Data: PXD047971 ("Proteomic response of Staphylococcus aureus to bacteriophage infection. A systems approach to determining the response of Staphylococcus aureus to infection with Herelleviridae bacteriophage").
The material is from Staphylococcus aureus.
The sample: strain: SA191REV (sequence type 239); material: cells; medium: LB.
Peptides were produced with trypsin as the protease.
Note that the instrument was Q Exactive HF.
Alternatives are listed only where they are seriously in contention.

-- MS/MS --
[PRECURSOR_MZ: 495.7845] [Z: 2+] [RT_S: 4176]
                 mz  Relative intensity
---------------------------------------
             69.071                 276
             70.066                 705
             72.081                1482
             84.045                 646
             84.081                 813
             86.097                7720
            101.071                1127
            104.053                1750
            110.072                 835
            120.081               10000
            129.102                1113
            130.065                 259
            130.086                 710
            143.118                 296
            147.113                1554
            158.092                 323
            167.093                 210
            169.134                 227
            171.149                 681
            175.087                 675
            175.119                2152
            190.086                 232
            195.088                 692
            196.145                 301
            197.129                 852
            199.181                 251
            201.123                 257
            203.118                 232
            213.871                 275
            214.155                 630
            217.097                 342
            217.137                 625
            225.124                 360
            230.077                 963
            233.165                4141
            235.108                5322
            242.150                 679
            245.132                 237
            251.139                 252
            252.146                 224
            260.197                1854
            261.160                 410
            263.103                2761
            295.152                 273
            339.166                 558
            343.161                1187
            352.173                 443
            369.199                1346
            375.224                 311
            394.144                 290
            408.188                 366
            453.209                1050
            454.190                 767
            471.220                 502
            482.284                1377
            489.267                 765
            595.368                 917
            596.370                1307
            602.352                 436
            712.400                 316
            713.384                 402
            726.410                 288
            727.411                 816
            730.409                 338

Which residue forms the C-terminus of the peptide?
Lysine [K].

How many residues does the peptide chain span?
Length: 8 residues.

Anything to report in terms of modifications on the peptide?
Negative.

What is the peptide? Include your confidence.
FIQINDIK - very high, 99%

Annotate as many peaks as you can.
84.045: Q-NH3 immonium; 84.081: K-NH3 immonium; 86.097: L/I immonium; 101.071: Q immonium; 120.081: F immonium; 129.102: y1-H2O; 130.086: y1-NH3; 147.113: y1; 214.155: int(IQ-CO); 230.077: int(ND); 233.165: a2; 242.150: int(IQ); 260.197: y2; 261.160: b2; 343.161: int(IND); 375.224: y3; 471.220: int(QIND); 489.267: y4; 602.352: y5; 712.400: y6-H2O; 713.384: y6-NH3; 730.409: y6